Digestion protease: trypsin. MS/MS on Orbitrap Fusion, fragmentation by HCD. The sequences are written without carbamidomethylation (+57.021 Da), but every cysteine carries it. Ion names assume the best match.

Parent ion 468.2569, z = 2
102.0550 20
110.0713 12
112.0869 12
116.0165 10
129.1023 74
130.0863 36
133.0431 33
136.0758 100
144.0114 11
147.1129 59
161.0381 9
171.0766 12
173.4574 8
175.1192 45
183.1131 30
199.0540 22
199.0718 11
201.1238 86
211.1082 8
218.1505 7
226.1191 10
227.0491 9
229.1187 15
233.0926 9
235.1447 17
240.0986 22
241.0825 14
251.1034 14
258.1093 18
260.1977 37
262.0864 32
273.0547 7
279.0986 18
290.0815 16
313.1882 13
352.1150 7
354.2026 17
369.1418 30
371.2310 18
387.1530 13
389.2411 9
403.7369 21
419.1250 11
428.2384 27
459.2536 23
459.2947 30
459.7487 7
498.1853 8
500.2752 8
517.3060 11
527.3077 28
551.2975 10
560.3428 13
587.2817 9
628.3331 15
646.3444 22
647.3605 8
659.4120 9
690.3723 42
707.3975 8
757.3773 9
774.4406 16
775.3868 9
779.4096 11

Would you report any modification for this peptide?
None to report.

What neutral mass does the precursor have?
Multiplying (m/z − 1.00728) by 2 gives a neutral mass of 934.499 Da.

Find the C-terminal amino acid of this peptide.
Arginine (R)

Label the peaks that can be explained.
136.0758  Y immonium
201.1238  a(2)
175.1192  y(1)
690.3723  y(5)-NH3
527.3077  y(4)-NH3
428.2384  y(3)-NH3
459.2536  parent-H2O^2+
403.7369  y(6)^2+
102.0550  a(1)
354.2026  y(5)^2+
229.1187  b(2)
112.0869  R-NH3 immonium
587.2817  b(5)-H2O
707.3975  y(5)
211.1082  b(2)-H2O
459.7487  parent-NH3^2+

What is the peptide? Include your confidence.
{"EVYVNRR": "85%"}
Another precursor seems to contribute: CEEQELK [z=2] - y(1) 147.1129, y(2) 260.1977, b(2) 290.0815, y(3) 389.2411, b(3) 419.1250, y(5) 646.3444, y(6) 775.3868